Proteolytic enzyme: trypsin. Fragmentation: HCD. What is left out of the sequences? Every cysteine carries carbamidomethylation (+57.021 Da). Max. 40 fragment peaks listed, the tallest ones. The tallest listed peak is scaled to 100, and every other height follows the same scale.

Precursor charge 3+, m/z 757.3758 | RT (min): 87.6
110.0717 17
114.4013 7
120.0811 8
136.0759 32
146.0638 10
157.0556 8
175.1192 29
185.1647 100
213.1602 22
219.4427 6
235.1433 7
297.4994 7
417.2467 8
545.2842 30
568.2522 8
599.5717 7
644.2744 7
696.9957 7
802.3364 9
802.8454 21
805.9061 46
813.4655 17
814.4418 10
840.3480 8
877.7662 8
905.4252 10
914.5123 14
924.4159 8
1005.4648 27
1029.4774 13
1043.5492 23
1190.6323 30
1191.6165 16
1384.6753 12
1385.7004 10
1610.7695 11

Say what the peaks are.
175.1192 = y1 +R; 417.2467 = y3 +IE; 813.4655 = y6 +PIW; 914.5123 = y7 +T; 1043.5492 = y8 +E; 1190.6323 = y9 +F; 1384.6753 = y11 +GH; 1610.7695 = y13 +PE; 805.9061 = y13^2; 1029.4774 = y18^2; 213.1602 = b2 +LV; 545.2842 = b6; 185.1647 = a2; 568.2522 = int PEGHF; 110.0717 = imm(H); 120.0811 = imm(F)

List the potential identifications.
LVSSSADPEGHFETPIWIER (prob. 99%)

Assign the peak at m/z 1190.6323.
m/z 1190.6323 = y9; the last 9 residues (FETPIWIER), charge 1+.

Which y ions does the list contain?
y1, y3, y6, y7, y8, y9, y11, y13 and y18.

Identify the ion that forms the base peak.
The ion observed at m/z 185.1647 is a2. It represents the first 2 residues (LV), charge 1+, minus CO.